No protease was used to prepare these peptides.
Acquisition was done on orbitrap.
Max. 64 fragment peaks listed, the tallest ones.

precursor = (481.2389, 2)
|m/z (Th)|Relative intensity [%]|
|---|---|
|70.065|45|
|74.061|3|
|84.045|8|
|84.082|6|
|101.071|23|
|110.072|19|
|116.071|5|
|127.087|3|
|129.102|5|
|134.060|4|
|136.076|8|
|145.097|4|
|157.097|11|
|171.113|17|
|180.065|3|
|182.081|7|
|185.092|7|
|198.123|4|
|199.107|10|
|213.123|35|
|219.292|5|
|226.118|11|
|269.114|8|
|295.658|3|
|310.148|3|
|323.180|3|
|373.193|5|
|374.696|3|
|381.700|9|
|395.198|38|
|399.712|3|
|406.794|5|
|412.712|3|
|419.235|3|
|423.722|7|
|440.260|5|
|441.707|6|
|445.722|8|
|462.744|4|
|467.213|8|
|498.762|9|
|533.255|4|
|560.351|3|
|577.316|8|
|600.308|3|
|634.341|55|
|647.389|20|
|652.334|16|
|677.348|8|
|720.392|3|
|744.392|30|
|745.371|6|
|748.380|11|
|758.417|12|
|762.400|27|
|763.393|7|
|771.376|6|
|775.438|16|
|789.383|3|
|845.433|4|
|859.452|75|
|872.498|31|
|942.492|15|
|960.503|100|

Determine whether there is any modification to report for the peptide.
Nope.

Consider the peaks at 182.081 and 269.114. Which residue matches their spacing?
Here the gap is 87.033, a match for serine (S) with its residue mass of 87.032.

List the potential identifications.
ATHGKPTSY - 0.99

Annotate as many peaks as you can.
182.081 y_1, 269.114 y_2, 467.213 y_4, 652.334 y_6, 789.383 y_7, 395.198 y_7++, 445.722 y_8++, 310.148 b_3, 771.376 y_7-H2O, 381.700 b_8-H2O++, 145.097 a_2, 323.180 internal HGK, 70.065 imm P, 74.061 imm T, 84.082 imm K-NH3, 110.072 imm H, 136.076 imm Y
Apparently also in the isolation window: TPQGHRAPP (2+, m/z 480.75): 116.071 y_1, 199.107 b_2, 213.123 y_2, 440.260 y_4, 577.316 y_5, 634.341 y_6, 677.348 b_6, 748.380 b_7, 762.400 y_7, 845.433 b_8, 859.452 y_8